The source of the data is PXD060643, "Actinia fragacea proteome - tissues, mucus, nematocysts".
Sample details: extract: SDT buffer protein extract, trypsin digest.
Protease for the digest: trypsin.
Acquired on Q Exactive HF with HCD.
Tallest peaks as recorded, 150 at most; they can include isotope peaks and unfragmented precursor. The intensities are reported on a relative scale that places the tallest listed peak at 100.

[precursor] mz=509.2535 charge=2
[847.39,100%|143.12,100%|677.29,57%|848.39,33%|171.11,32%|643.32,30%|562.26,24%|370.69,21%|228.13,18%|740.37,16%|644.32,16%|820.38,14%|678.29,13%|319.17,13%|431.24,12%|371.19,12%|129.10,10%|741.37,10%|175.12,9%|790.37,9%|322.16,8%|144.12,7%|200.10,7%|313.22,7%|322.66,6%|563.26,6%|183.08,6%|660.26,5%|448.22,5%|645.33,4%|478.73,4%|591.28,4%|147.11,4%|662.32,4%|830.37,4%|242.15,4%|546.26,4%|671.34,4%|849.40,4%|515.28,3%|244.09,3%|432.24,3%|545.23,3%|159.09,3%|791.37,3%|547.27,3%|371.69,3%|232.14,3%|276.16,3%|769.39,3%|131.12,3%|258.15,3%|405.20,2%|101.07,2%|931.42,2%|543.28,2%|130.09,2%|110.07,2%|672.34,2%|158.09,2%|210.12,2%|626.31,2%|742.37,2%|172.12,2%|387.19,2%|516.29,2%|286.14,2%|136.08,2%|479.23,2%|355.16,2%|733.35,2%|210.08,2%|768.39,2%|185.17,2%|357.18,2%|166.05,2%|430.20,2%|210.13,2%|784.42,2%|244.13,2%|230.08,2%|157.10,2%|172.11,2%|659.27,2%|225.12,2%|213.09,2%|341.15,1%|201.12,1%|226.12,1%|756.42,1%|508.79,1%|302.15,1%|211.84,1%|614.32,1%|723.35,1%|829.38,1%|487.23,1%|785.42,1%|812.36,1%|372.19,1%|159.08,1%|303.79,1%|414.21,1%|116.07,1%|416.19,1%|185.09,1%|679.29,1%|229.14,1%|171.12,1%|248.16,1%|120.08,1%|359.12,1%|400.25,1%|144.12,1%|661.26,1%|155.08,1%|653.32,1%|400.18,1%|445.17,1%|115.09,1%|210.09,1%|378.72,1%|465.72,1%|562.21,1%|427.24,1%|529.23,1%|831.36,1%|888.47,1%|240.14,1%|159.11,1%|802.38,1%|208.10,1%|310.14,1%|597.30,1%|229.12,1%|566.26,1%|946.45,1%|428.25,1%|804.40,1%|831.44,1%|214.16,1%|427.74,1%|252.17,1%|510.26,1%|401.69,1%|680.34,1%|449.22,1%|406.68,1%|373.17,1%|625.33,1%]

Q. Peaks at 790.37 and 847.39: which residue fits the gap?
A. Gap: 57.02 | Match: glycine (G) | Residue mass: 57.02

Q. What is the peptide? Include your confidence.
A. AVGIDNESGR (0.99)

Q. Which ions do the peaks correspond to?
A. 129.10 [internal-VG-CO] | 143.12 [a2] | 144.12 [a2 isotope] | 157.10 [internal-VG] | 158.09 [y1-NH3] | 171.11 [b2] | 172.12 [b2 isotope] | 175.12 [y1] | 201.12 [internal-ID-CO] | 210.12 [b3-H2O] | 228.13 [b3] | 229.12 [internal-ID] | 229.14 [b3 isotope] | 230.08 [internal-DN] | 232.14 [y2] | 244.09 [internal-NE] | 286.14 [internal-GID] | 302.15 [y3-NH3] | 319.17 [y3] | 359.12 [internal-DNE] | 400.18 [internal-GIDN] | 430.20 [y4-H2O] | 448.22 [y4] | 449.22 [y4 isotope] | 545.23 [y5-NH3] | 562.26 [y5] | 563.26 [y5 isotope] | 659.27 [y6-H2O] | 660.26 [y6-NH3] | 661.26 [y6-NH3 isotope] | 677.29 [y6] | 678.29 [y6 isotope] | 679.29 [y6 2nd isotope] | 790.37 [y7] | 791.37 [y7 isotope] | 829.38 [y8-H2O] | 830.37 [y8-NH3] | 831.36 [y8-NH3 isotope] | 847.39 [y8] | 848.39 [y8 isotope] | 849.40 [y8 2nd isotope] | 946.45 [y9]